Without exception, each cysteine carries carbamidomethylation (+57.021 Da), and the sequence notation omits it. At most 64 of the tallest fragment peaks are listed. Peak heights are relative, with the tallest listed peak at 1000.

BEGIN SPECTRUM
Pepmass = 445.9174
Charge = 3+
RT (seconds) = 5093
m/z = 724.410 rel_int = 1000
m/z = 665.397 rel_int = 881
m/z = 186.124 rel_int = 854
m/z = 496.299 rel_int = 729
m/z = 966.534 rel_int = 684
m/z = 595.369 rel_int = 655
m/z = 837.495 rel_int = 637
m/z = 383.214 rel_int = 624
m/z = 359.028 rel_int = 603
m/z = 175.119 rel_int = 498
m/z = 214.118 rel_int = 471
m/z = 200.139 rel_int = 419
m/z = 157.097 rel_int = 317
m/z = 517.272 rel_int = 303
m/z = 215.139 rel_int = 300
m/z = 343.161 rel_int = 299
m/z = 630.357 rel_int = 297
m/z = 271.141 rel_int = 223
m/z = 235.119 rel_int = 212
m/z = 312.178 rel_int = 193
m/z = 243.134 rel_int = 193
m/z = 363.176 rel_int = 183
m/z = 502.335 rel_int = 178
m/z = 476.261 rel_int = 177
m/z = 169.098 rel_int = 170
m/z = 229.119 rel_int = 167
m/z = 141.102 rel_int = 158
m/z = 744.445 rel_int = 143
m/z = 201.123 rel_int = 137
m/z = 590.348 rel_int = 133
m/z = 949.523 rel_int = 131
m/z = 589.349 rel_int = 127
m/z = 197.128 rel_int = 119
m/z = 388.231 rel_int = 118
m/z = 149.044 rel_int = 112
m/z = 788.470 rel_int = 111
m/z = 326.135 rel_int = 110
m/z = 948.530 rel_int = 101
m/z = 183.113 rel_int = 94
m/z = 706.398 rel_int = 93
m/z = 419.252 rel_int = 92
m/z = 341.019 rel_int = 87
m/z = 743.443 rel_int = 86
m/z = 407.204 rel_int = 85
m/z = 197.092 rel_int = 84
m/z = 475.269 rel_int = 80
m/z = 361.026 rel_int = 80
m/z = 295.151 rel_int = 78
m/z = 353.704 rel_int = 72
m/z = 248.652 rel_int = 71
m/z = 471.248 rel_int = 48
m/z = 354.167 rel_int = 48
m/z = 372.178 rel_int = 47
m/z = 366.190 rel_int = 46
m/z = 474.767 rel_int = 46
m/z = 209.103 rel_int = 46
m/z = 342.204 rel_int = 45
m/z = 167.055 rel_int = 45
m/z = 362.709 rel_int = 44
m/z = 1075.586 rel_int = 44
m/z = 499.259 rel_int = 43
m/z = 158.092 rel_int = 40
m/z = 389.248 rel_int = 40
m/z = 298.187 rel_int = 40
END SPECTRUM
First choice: GVNVEIEVIAHR
Estimated confidence: moderate
Also possible: GVNVEIEVLAHR [very weak]
The I/L forms fit the peaks equally well.
Precursor neutral mass: 1334.730 Da
Fragment annotation (best match):
157.097 b2
158.092 y1-NH3
175.119 y1
186.124 int VN-CO
201.123 int VE-CO
209.103 int AH
214.118 int VN
215.139 int EI-CO
229.119 int VE
243.134 int EI
248.652 y4(2+)
271.141 b3
295.151 y2-NH3
298.187 y5(2+)
312.178 y2
342.204 int VEI
343.161 int NVE
353.704 y6-H2O(2+)
354.167 int EIE-H2O
362.709 y6(2+)
366.190 y3-NH3
372.178 int EIE
383.214 y3
419.252 y7(2+)
471.248 int VEIE
474.767 y8-H2O(2+)
496.299 y4
595.369 y5
706.398 y6-H2O
724.410 y6
837.495 y7
948.530 y8-H2O
966.534 y8

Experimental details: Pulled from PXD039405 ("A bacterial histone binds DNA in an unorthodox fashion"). Sample conditions: organism: Bdellovibrio bacteriovorus; material: cells; extract: whole cell extract; method: Q Exactive, HCD, 120 min gradient. The peptides come from proteins digested with trypsin. Fragment ions were generated by HCD.